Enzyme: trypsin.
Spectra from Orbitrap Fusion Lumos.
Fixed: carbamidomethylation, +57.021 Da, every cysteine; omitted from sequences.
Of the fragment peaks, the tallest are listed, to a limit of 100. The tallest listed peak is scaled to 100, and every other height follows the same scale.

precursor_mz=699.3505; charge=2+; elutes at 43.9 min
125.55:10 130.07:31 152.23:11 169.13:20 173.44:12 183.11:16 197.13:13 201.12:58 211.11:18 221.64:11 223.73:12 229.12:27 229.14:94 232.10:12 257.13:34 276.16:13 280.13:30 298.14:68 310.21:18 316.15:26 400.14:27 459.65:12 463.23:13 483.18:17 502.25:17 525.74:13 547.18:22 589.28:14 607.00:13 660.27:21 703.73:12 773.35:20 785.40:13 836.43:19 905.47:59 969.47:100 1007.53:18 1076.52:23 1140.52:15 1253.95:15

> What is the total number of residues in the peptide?
Residue count: 12.

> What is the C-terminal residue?
That is asparagine (N).

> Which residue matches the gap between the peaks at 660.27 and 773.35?
For a gap of 113.08, the match is leucine or isoleucine (L/I), with residue mass 113.08.

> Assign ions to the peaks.
400.14 = y3, 547.18 = y4, 660.27 = y5, 773.35 = y6, 969.47 = y8, 229.12 = b2, 316.15 = b3, 483.18 = y4-CH4SO, 905.47 = y8-CH4SO, 211.11 = b2-H2O, 298.14 = b3-H2O, 201.12 = a2, 310.21 = int IPV

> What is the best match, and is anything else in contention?
1. EVSIPVLIM(+15.99)HEN(+0.98) (90%)

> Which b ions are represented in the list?
b2 and b3.

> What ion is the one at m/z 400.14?
Peak m/z 400.14 -> y3: the last 3 residues (HEN), charge 1+.